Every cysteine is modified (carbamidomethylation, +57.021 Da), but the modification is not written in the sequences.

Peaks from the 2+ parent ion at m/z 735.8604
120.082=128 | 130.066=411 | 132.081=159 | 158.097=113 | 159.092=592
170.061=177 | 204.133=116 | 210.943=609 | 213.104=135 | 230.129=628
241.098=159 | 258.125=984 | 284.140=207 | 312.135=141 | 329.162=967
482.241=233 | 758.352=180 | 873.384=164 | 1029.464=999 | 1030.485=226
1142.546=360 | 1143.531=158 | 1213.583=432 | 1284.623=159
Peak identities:
1029.464,y9
258.125,b2
329.162,b3
230.129,a2
159.092,imm. W
1213.583,y11
1142.546,y10
482.241,y4
758.352,y6
873.384,y7
1284.623,y12
120.082,imm. F
204.133,y2
Sequences that fit:
1) WAALGVDFEMFGK [0.99]
Modifications: none; Elemental formula: C70H99N15O18S; Calculated monoisotopic mass: 1469.7013 Da; Mass error: +3.3 ppm; Matched intensity: 70%; Precursor neutral mass: 1469.706 Da

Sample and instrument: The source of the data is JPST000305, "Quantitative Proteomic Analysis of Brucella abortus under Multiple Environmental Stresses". This sample is of Brucella abortus origin. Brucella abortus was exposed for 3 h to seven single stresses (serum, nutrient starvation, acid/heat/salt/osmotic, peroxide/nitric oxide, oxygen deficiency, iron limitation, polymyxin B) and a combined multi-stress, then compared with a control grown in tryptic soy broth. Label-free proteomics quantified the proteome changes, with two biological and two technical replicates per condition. Recorded for this sample: strain: 104-M; material: cells. Enzyme: trypsin. Note that the instrument was Q Exactive.